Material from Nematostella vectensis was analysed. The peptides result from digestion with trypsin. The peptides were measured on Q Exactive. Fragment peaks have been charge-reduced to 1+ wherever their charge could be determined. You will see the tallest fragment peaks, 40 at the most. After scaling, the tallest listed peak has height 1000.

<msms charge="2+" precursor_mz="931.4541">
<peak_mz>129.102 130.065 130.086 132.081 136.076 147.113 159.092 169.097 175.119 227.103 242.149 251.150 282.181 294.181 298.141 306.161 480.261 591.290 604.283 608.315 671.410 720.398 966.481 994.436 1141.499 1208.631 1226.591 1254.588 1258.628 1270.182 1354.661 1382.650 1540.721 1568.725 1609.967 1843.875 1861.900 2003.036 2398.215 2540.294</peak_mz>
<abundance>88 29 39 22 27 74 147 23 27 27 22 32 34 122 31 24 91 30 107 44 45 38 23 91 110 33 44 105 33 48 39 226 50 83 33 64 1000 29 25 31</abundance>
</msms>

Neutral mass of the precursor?
That works out to 1860.894 Da: (m/z − 1.00728) × 2.

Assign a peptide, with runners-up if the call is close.
GRFQDNFEFLQWFK (very high, 99%)

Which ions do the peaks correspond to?
129.10 y1-H2O | 130.09 y1-NH3 | 147.11 y1 | 159.09 immonium W | 242.15 int LQ | 294.18 y2 | 480.26 y3 | 591.29 y4-NH3 | 604.28 b5 | 608.32 y4 | 994.44 b8 | 1141.50 b9 | 1226.59 a10 | 1254.59 b10 | 1258.63 y9 | 1354.66 a11 | 1382.65 b11 | 1568.73 b12 | 1861.90 precursor

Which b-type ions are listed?
b5, b8, b9, b10, b11 and b12.

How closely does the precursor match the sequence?
m/z calculated: 931.4547. Resulting error: -0.6 ppm.

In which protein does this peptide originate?
Microtubule-associated protein RP/EB family member 1 (NEMVEDRAFT_v1g196354, A7RFB4), residues 99 to 112.